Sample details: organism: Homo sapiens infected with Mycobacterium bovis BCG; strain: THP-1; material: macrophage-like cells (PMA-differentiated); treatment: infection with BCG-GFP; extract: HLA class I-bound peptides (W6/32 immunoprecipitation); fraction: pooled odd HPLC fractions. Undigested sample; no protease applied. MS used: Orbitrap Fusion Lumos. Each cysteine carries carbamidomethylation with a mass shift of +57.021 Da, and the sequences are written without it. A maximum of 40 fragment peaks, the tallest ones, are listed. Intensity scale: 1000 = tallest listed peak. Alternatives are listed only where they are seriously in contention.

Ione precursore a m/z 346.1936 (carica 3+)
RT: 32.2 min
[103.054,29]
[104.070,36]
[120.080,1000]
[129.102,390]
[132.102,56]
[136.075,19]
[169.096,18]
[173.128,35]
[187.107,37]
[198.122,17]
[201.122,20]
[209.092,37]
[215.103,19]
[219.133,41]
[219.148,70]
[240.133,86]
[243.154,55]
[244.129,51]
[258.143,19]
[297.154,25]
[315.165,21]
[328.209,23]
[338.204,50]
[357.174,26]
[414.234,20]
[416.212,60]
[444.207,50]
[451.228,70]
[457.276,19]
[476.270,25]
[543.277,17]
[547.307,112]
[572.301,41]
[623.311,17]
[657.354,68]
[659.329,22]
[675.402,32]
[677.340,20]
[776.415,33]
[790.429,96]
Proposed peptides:
- FVDKAEKSL (99%)
Modifications: none
Calculated monoisotopic mass: 1035.5601 Da
Precursor error: -1.0 ppm
Backbone bonds with an ion: 6 of 8
Protein match: Set1/Ash2 histone methyltransferase complex subunit ASH2 (ASH2L, Q9UBL3)
Neutral mass: 1035.559 Da
Residues the ladder does not order: F1-V2, E6-K7
Peaks accounted for:
* 120.080 = F immonium
* 132.102 = y1
* 187.107 = int VD-CO
* 201.122 = y2-H2O
* 215.103 = int VD
* 219.133 = y2
* 219.148 = a2
* 240.133 = int EK-H2O
* 244.129 = int DK
* 258.143 = int EK
* 315.165 = int DKA
* 338.204 = y6 2+
* 414.234 = int VDKA
* 416.212 = int AEKS
* 444.207 = int DKAE
* 457.276 = int KAEK
* 476.270 = y4
* 547.307 = y5
* 675.402 = y6
* 790.429 = y7